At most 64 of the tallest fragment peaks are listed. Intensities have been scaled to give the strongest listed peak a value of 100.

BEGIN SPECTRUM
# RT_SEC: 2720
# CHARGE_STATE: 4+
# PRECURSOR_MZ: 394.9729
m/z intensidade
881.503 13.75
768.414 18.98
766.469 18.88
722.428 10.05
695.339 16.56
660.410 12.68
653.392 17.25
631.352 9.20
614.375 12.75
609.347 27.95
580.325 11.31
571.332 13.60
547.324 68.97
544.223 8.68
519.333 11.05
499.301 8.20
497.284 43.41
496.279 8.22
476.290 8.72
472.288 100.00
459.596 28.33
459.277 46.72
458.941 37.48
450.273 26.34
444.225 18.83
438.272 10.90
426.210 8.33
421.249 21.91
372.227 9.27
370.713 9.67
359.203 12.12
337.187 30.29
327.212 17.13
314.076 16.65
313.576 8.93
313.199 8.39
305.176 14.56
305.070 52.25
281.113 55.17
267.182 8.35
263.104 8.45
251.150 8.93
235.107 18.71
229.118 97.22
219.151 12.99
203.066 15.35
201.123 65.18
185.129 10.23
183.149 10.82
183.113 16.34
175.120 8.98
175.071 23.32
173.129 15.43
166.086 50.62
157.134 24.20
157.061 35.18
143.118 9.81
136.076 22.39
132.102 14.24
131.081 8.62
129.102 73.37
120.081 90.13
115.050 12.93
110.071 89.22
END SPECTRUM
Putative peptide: SDFLRVHLHPRSI
Confidence in the match: 99%
PTMs: none | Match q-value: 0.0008 | Source protein: Protein misato homolog 1 (MSTO1, Q9BUK6) | Location: 165-177 | Organism: Homo sapiens
Marked peaks: y4 472.288, immonium F 120.081, immonium H 110.071, y2-H2O 201.123, y11(3+) isotope 459.277, y12(3+) 497.284, y11(3+) 458.941, y5 609.347, a2 175.071, b2 203.066, y5(2+) 305.176, y1 132.102, y10(2+) 614.375, y6 722.428, y9(3+) 372.227

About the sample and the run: Species in the dataset: Escherichia coli and Homo sapiens. Sample conditions: strain: A549; material: cells. The peptides were analyzed without enzymatic digestion. Recorded with HCD fragmentation (instrument: Orbitrap Exploris 480).